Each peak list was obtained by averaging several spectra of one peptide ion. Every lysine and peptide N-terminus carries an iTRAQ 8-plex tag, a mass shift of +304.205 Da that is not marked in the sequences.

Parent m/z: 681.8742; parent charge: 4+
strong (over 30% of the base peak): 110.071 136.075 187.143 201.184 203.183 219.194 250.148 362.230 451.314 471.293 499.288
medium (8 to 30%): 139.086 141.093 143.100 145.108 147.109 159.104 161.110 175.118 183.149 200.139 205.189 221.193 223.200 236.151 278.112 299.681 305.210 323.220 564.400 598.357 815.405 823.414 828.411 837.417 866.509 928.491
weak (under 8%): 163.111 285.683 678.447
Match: GHVFEEMQRPGTPLYNIK
Chance of being right: 90%
Chemical formula: C109[13C]14H194N32[15N]2O33S | Bond coverage: 7 of 17 | From protein: Elongation factor 2 (LOS1, Q9ASR1) | Location: 753-770 | Species: Arabidopsis thaliana | Residues the ladder does not order: F4-T12, P13-Y15
Fragment ions: 110.071 is H immonium | 136.075 is Y immonium | 250.148 is b2++ | 278.112 is internal YN | 299.681 is b3++ | 305.210 is whole tag | 362.230 is b1 | 451.314 is y1 | 471.293 is a2 | 499.288 is b2 | 564.400 is y2 | 598.357 is b3 | 678.447 is y3 | 828.411 is b12-H2O++ | 837.417 is b12++

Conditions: This one is from Arabidopsis thaliana. The data were collected using HCD fragmentation.